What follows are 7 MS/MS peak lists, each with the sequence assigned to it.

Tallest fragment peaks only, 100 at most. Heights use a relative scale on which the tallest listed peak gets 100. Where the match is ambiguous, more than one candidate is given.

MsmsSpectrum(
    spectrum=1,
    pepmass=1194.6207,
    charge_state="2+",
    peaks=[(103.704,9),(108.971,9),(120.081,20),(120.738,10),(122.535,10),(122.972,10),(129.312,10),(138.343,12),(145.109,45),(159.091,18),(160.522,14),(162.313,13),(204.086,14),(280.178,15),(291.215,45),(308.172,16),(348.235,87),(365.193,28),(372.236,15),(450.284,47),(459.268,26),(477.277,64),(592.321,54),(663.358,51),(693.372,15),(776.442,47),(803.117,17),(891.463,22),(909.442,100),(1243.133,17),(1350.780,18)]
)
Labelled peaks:
m/z 120.08: Imm-F
m/z 145.11: tag ion
m/z 159.09: Imm-W
m/z 280.18: a1
m/z 291.22: y1
m/z 308.17: b1
m/z 348.24: y2
m/z 365.19: b2
m/z 450.28: a3
m/z 459.27: y3-H2O
m/z 477.28: y3
m/z 592.32: b4
m/z 663.36: y4
m/z 693.37: b5
m/z 776.44: y5
m/z 891.46: y6
m/z 909.44: b7
Leading candidate: (itraq4)-YGINTTDIFQTVDLWEGK(itraq4)
Confidence in the match: 0.99
Other candidates: nothing close
Protein: Transgelin-2 (Tagln2, Q9WVA4); Taxon: Mus musculus

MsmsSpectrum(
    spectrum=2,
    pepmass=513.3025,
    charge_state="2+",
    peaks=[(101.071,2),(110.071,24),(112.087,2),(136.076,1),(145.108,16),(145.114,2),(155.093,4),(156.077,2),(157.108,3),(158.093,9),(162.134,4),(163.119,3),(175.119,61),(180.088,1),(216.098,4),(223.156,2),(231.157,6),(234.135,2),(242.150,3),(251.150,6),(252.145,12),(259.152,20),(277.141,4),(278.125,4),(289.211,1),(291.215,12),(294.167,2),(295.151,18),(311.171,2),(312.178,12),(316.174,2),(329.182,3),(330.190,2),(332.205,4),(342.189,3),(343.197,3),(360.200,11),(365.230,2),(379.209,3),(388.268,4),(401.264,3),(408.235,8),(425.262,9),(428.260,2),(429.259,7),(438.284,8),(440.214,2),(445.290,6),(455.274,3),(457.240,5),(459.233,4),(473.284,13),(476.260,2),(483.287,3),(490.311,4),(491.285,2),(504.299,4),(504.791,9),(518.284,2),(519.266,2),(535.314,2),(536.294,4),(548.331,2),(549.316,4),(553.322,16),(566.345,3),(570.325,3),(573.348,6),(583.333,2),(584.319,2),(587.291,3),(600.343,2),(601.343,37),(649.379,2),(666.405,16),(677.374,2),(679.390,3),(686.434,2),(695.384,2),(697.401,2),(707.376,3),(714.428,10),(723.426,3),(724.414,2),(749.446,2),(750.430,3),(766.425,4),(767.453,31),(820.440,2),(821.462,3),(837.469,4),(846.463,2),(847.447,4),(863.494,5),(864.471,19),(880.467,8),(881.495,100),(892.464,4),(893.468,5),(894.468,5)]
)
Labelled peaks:
m/z 101.07: Imm-Q
m/z 110.07: Imm-H
m/z 112.09: Imm-R-NH3
m/z 145.11: tag ion
m/z 157.11: y1-H2O
m/z 158.09: y1-NH3
m/z 175.12: y1
m/z 223.16: internal LH-CO
m/z 231.16: a1
m/z 242.15: internal LQ
m/z 251.15: internal LH
m/z 259.15: b1
m/z 294.17: y2-H2O
m/z 295.15: y2-NH3
m/z 312.18: y2
m/z 332.21: a2
m/z 342.19: b2-H2O
m/z 343.20: internal TLQ
m/z 360.20: b2
m/z 379.21: internal QLH
m/z 408.24: y3-NH3
m/z 425.26: y3
m/z 445.29: a3
m/z 455.27: b3-H2O
m/z 473.28: b3
m/z 504.30: prec-H2O²⁺
m/z 504.79: prec-NH3²⁺
m/z 535.31: y4-H2O
m/z 536.29: y4-NH3
m/z 553.32: y4
m/z 573.35: a4
m/z 583.33: b4-H2O
m/z 584.32: b4-NH3
m/z 601.34: b4
m/z 649.38: y5-NH3
m/z 666.41: y5
m/z 686.43: a5
m/z 697.40: b5-NH3
m/z 714.43: b5
m/z 749.45: y6-H2O
m/z 750.43: y6-NH3
m/z 767.45: y6
Leading candidate: (itraq4)-NTLQLHR
Confidence in the match: 0.99
Other candidates: nothing close
Protein: Large ribosomal subunit protein eL15 (Rpl15, Q9CZM2); Taxon: Mus musculus

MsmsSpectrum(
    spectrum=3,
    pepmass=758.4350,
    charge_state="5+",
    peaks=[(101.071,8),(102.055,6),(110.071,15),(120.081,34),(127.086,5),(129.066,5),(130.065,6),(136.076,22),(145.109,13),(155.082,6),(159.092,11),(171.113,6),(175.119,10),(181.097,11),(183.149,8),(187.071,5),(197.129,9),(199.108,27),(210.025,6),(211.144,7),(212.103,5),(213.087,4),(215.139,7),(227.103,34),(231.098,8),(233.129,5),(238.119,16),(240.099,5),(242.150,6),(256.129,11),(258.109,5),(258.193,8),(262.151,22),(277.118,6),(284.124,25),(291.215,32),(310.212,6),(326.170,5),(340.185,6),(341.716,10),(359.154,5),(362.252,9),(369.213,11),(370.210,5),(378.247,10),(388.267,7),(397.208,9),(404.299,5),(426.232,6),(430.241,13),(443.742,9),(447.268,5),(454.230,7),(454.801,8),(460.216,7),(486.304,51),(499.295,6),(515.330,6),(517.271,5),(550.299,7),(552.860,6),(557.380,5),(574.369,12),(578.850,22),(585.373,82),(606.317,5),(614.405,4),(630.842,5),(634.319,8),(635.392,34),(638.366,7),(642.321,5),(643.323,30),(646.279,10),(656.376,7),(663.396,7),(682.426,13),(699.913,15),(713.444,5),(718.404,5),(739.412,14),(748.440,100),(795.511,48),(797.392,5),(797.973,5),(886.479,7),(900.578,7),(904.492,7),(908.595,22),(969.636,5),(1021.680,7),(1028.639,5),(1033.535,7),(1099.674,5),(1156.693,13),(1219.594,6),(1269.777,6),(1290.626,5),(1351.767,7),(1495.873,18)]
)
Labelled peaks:
m/z 101.07: Imm-Q
m/z 102.06: Imm-E
m/z 127.09: internal GP-CO
m/z 129.07: internal GA
m/z 136.08: Imm-Y
m/z 145.11: tag ion
m/z 155.08: internal GP
m/z 171.11: internal GL
m/z 181.10: internal PT-H2O
m/z 183.15: internal PI-CO
m/z 187.07: internal EG
m/z 197.13: internal VP
m/z 199.11: internal PT
m/z 211.14: internal PI
m/z 213.09: internal TE-H2O
m/z 215.14: internal LT
m/z 227.10: internal PE
m/z 231.10: internal TE
m/z 238.12: internal GPT-H2O
m/z 240.10: internal EQ-H2O
m/z 242.15: internal LGA
m/z 256.13: internal GPT
m/z 258.11: internal EQ
m/z 258.19: b1
m/z 284.12: internal PEG
m/z 291.22: y1
m/z 310.21: internal VPI
m/z 326.17: internal VPE
m/z 340.19: internal PEL
m/z 359.15: internal TEQ
m/z 369.21: internal LGPT
m/z 370.21: internal LGAQ
m/z 378.25: y2
m/z 397.21: internal PEGL
m/z 454.23: internal PEGLG
m/z 486.30: b3
m/z 499.30: y13³⁺
m/z 557.38: a4
m/z 574.37: y4
m/z 578.85: y10²⁺
m/z 585.37: b4
m/z 635.39: y11²⁺
m/z 682.43: b5
m/z 699.91: y12²⁺
m/z 713.44: y5-NH3
m/z 748.44: y13²⁺
m/z 795.51: b6
m/z 797.97: y14²⁺
m/z 900.58: y7
m/z 908.60: b7
m/z 1021.68: b8
m/z 1028.64: y8
m/z 1099.67: y9
m/z 1156.69: y10
m/z 1269.78: y11
m/z 1495.87: y13
Leading candidate: (itraq4)-LLDVPILLTEQYPEGLGPTVPELGAQGIRPVSK(itraq4)
Confidence in the match: 0.99
Other candidates: nothing close
Protein: Isochorismatase domain-containing protein 2A (Isoc2a, P85094); Taxon: Mus musculus

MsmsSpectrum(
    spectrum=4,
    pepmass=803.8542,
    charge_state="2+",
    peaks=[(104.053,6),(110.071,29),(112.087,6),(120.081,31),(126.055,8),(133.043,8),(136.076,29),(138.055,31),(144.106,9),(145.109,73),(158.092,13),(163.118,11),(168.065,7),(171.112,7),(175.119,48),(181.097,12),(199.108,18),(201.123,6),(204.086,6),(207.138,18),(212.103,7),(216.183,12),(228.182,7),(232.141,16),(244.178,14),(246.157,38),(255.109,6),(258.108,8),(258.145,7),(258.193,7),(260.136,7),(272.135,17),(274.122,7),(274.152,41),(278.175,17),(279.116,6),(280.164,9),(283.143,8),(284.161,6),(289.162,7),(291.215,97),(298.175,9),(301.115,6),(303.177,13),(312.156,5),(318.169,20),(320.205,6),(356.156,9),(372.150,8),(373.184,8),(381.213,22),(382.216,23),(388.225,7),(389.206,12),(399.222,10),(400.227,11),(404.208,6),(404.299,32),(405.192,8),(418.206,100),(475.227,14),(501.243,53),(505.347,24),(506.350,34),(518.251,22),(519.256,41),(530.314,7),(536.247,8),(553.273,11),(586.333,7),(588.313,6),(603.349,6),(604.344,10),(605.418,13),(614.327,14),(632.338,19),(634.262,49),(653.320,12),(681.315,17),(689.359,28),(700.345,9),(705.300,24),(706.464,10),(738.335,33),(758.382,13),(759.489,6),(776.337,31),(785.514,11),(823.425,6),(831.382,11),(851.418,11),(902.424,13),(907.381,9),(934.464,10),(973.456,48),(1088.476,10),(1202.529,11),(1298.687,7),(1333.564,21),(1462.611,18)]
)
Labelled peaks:
m/z 104.05: Imm-M
m/z 112.09: Imm-R-NH3
m/z 120.08: Imm-F
m/z 136.08: Imm-Y
m/z 145.11: tag ion
m/z 158.09: y1-NH3
m/z 175.12: y1
m/z 246.16: a1
m/z 258.11: internal DAA
m/z 272.14: y2-NH3
m/z 274.12: internal AAM
m/z 274.15: b1
m/z 289.16: y2
m/z 301.12: internal NDA
m/z 372.15: internal NDAA
m/z 373.18: y3-NH3
m/z 405.19: b2
m/z 536.25: y4-NH3
m/z 553.27: y4
m/z 634.26: b4
m/z 700.35: y5
m/z 705.30: b5
m/z 776.34: b6
m/z 831.38: y6
m/z 902.42: y7
m/z 907.38: b7
m/z 973.46: y8
m/z 1088.48: y9
m/z 1202.53: y10
m/z 1333.56: y11
Leading candidate: (itraq4)-EMNDAAMFYTNR
Confidence in the match: 0.99
Other candidates: nothing close
Protein: Adenylyl cyclase-associated protein 1 (Cap1, P40124); Taxon: Mus musculus

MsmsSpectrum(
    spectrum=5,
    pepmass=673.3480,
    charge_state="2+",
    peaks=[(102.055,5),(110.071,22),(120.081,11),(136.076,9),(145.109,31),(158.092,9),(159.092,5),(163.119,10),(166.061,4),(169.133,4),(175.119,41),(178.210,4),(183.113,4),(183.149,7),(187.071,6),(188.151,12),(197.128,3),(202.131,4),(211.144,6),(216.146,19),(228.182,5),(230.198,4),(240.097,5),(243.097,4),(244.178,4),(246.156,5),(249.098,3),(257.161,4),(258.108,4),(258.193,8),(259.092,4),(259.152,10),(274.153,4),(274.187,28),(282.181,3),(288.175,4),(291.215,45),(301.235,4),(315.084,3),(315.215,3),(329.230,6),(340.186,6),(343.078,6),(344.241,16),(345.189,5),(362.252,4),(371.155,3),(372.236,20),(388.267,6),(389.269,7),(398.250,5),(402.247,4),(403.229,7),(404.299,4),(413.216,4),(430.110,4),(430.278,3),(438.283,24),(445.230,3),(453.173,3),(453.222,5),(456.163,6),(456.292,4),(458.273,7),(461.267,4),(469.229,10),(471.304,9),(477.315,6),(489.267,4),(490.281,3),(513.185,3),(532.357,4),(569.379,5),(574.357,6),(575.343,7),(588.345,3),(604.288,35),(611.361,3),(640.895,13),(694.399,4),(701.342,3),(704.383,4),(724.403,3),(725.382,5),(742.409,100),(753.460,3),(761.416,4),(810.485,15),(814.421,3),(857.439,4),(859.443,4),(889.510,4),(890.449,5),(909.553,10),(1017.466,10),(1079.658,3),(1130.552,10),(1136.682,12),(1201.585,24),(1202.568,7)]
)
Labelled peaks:
m/z 102.06: Imm-E
m/z 145.11: tag ion
m/z 158.09: y1-NH3
m/z 175.12: y1
m/z 188.15: a1
m/z 216.15: b1
m/z 257.16: y2-NH3
m/z 274.19: y2
m/z 301.24: a2
m/z 329.23: b2
m/z 340.19: internal PLE
m/z 403.23: y3
m/z 461.27: a3
m/z 469.23: internal PLEE
m/z 604.29: b4
m/z 701.34: b5
m/z 724.40: y6-H2O
m/z 725.38: y6-NH3
m/z 742.41: y6
m/z 814.42: b6
m/z 857.44: y7
m/z 1017.47: y8
m/z 1130.55: y9
Leading candidate: (itraq4)-ALC(cam)DPLEEVR
Confidence in the match: 0.99
Other candidates: nothing close
Protein: Stalled ribosome sensor GCN1 (Gcn1, E9PVA8); Taxon: Mus musculus

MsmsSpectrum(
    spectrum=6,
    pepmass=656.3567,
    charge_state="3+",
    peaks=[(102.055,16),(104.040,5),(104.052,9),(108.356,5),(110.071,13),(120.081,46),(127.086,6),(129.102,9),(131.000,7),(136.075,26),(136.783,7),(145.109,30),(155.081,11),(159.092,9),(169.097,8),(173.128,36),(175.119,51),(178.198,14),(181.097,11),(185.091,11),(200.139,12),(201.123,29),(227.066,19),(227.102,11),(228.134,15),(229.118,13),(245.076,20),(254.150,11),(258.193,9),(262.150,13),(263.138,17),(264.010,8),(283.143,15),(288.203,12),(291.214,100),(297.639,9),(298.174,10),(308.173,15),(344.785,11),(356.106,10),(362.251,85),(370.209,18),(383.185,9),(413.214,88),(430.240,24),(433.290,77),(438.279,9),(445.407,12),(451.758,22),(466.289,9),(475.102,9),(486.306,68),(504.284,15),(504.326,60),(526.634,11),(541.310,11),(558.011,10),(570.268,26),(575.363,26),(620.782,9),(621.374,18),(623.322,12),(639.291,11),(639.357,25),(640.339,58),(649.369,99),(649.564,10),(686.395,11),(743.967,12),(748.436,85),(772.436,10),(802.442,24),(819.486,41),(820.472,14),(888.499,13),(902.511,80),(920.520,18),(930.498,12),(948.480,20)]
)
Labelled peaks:
m/z 102.06: Imm-E
m/z 136.08: Imm-Y
m/z 145.11: tag ion
m/z 173.13: internal TV-CO
m/z 201.12: internal TV
m/z 227.07: internal ED-H2O
m/z 229.12: internal LD
m/z 245.08: internal ED
m/z 258.19: b1
m/z 263.14: internal YV
m/z 291.21: y1
m/z 362.25: y2
m/z 433.29: y3
m/z 486.31: b3
m/z 504.33: y4
m/z 575.36: y5
m/z 621.37: a4
m/z 649.37: b4
m/z 686.40: y6-H2O
m/z 748.44: b5
m/z 902.51: b7-H2O
m/z 920.52: b7
m/z 948.48: y8
Leading candidate: (itraq4)-LLDYVATVEDEAAAAK(itraq4)
Confidence in the match: 0.99
Other candidates: nothing close
Protein: Dual E2 ubiquitin-conjugating enzyme/E3 ubiquitin-protein ligase BIRC6 (Birc6, O88738); Taxon: Mus musculus

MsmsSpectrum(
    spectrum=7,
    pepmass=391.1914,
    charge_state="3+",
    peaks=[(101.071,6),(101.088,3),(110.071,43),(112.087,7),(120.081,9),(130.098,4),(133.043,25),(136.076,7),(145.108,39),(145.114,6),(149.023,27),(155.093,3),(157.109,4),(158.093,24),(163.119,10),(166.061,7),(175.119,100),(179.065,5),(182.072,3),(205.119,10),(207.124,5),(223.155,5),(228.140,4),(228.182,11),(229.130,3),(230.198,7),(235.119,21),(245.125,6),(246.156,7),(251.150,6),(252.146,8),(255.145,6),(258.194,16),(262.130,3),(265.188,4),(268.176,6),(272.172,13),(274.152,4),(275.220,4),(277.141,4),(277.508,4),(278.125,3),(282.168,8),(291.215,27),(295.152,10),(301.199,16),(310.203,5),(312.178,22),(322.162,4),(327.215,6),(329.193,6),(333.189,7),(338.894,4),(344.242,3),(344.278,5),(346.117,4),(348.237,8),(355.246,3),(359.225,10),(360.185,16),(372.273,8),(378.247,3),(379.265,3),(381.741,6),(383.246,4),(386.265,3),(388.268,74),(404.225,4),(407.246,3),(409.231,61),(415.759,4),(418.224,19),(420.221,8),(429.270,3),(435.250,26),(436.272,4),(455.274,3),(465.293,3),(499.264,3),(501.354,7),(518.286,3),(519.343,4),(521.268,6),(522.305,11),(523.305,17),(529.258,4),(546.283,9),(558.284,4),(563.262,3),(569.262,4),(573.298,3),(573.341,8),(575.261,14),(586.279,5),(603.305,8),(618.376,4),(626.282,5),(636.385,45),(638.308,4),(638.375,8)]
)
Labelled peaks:
m/z 101.07: Imm-Q
m/z 110.07: Imm-H
m/z 112.09: Imm-R-NH3
m/z 133.04: Imm-C(cam)
m/z 145.11: tag ion
m/z 157.11: y1-H2O
m/z 158.09: y1-NH3
m/z 175.12: y1
m/z 205.12: y3²⁺
m/z 230.20: a1
m/z 258.19: b1
m/z 295.15: y2-NH3
m/z 312.18: y2
m/z 346.12: internal C(cam)QG
m/z 409.23: y3
m/z 418.22: b2
m/z 518.29: a3
m/z 529.26: b3-NH3
m/z 546.28: b3
m/z 569.26: y4
m/z 586.28: b4-NH3
m/z 603.31: b4
m/z 626.28: y5
Leading candidate: (itraq4)-IC(cam)QGC(cam)PHR
Confidence in the match: 0.99
Other candidates: nothing close

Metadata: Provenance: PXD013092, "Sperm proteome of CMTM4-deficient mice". Sample from Mus musculus. The proteins underwent trypsin digestion. Mass spectrometer: Q Exactive.